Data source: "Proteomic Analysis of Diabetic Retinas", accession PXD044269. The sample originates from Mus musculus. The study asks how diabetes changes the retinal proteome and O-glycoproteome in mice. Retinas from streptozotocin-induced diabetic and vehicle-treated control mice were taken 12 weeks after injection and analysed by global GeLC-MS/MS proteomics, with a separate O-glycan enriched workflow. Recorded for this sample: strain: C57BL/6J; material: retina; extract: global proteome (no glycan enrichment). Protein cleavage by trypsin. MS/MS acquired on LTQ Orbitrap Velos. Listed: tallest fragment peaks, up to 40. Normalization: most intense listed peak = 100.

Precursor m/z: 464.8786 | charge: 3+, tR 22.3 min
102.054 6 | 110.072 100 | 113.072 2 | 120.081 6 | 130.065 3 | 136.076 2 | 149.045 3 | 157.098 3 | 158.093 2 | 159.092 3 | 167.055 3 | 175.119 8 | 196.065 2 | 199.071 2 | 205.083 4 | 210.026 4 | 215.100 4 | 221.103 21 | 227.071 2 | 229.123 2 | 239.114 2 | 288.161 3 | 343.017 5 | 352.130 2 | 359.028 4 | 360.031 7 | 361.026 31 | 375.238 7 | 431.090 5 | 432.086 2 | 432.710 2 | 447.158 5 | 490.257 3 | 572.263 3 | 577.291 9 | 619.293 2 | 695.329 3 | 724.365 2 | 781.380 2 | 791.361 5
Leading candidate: RYHDWGAM(ox)NAR (fairly confident)
Chemical formula: C59H85N21O17S | Calculated monoisotopic mass: 1391.6153 Da | Mass error: -1.0 ppm | Matched intensity: 43% | Order not fixed by the main ion series: R1-H3, W5-A10
Interpreted peaks: 110.072 imm(H), 136.076 imm(Y), 158.093 y1-NH3, 159.092 imm(W), 175.119 y1, 229.123 b3^2, 572.263 b4